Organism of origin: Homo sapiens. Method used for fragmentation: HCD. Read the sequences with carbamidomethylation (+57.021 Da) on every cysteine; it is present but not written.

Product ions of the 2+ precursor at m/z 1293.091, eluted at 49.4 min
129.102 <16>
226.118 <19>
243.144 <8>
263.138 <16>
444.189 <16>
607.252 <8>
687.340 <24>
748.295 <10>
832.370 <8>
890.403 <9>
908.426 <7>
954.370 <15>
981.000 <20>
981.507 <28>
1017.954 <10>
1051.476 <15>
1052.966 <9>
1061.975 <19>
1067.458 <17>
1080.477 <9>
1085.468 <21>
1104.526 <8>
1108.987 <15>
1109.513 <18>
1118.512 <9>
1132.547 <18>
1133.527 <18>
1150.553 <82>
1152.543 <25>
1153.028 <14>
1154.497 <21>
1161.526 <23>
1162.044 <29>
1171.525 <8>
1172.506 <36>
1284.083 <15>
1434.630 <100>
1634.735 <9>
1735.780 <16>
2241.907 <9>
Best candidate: KNPMTNYTTVPQEFMDHSISPF as its M+1 isotope
Est. probability: 0.90
Calculated mass: 2583.1774 Da; Cleavages seen: 9 of 21; Stretches of unproven order: K1-N2, P3-Y7, P11-E13, F14-D16, S18-S20, P21-F22
Peak labels:
- 226.118: b2-17
- 243.144: b2
- 263.138: y2
- 444.189: internal-NPMT
- 607.252: internal-PMTNY
- 687.340: y6
- 748.295: internal-PQEFMD
- 832.370: b7-17
- 1017.954: b17(2+)
- 1051.476: b9
- 1052.966: b18-17(2+)
- 1080.477: y9
- 1108.987: b19-18(2+)
- 1132.547: b10-18
- 1133.527: b10-17
- 1150.553: b10
- 1153.028: b20-17(2+)
- 1161.526: b20(2+)
- 1171.525: y20(2+)
- 1284.083: precursor-17(2+)
- 1434.630: y12
- 1634.735: y14
- 1735.780: y15